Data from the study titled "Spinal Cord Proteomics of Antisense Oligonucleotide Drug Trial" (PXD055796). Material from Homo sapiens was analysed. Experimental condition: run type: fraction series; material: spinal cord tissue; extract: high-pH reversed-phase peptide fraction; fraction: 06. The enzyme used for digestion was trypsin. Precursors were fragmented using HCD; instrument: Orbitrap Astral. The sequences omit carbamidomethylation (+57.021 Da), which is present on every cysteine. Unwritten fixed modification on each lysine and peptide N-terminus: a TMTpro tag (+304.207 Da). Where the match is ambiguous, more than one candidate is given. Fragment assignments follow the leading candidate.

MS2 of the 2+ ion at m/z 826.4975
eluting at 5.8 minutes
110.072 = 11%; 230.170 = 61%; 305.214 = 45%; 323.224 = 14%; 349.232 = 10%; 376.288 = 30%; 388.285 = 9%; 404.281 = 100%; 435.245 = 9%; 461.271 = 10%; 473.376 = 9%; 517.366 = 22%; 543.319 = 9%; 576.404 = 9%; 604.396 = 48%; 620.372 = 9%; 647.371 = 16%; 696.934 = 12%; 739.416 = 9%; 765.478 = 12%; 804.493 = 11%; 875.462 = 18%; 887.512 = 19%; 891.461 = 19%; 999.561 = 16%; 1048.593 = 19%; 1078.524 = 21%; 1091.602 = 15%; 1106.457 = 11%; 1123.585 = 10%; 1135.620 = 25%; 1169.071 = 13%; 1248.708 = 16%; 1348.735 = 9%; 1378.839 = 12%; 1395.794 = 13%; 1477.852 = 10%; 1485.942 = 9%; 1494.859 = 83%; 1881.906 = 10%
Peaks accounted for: [(404.281, "b1"), (604.396, "b3"), (305.214, "cleaved tag"), (376.288, "a1"), (1135.620, "y8"), (517.366, "b2"), (887.512, "b6"), (1048.593, "y7"), (1248.708, "y9"), (765.478, "y4"), (576.404, "a3")]
Proposed sequence: VLSPADKTNV (more likely than not, 70%)
Measured neutral mass: 1650.980 Da